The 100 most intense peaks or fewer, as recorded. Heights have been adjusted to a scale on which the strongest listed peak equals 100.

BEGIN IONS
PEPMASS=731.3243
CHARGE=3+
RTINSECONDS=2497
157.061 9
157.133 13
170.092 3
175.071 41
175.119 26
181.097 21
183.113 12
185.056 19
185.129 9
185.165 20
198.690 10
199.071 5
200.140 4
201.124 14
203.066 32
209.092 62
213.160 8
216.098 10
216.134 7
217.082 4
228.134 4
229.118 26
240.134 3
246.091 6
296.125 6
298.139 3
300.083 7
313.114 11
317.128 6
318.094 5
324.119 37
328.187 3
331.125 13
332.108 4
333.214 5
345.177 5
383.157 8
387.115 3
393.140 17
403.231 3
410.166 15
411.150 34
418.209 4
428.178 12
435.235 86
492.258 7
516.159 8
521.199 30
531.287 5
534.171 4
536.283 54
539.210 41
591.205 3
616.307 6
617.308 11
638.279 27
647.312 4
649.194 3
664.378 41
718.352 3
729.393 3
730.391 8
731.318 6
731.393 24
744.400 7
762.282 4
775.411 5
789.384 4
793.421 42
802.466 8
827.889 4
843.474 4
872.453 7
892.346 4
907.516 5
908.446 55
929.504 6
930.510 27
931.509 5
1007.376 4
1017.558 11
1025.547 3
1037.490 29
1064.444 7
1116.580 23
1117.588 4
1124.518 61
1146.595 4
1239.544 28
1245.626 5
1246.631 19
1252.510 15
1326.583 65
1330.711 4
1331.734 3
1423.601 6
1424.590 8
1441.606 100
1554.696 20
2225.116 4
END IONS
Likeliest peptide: (pyro)-QPDSQVIDSDSEDEKTPYR
Confidence: 99%
Also possible: none in contention
PTMs: cyclisation to pyroglutamate on the N-terminus
Mass error: -1.9 ppm
Explained intensity: 74%
Bonds covered: 16 of 18
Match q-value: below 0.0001
Observed mass: 2190.951 Da
Residues whose order the peaks leave open: Q1-P2, P17-Y18
Marked peaks: 175.071 internal DS-CO, 175.119 y1, 181.097 a2, 185.056 internal DS-H2O, 185.165 internal VI-CO, 199.071 internal SE-H2O, 200.140 internal QV-CO, 201.124 internal ID-CO, 203.066 internal DS, 209.092 b2, 213.160 internal VI, 216.098 internal SQ, 217.082 internal SE, 228.134 internal QV, 229.118 internal ID, 296.125 a3, 300.083 internal DSD-H2O, 313.114 internal DSQ-H2O, 318.094 internal DSD, 324.119 b3, 328.187 internal VID, 331.125 internal DSQ, 332.108 internal DSE, 383.157 a4, 393.140 b4-H2O, 411.150 b4, 418.209 y3-NH3, 428.178 internal PDSQ, 435.235 y3, 521.199 b5-H2O, 536.283 y4, 539.210 b5, 638.279 b6, 664.378 y5, 775.411 y6-H2O, 793.421 y6, 908.446 y7, 1037.490 y8, 1124.518 y9, 1239.544 y10, 1326.583 y11, 1423.601 y12-H2O, 1424.590 y12-NH3, 1441.606 y12, 1554.696 y13

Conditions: Taxon: Schistosoma mansoni. Adult worms perfused from mice at 45 days, fixed in RNAlater, microdissected; sonicated, RapiGest denaturation, reduction/alkylation, trypsin digestion; nano-LC-MS/MS DDA on Q Exactive HF, Orbitrap Fusion (CID/HCD) or Q Exactive (geLC). The sample: material: esophageal fragment; time: adult, 45 days after mouse infection. The peptides come from proteins digested with trypsin.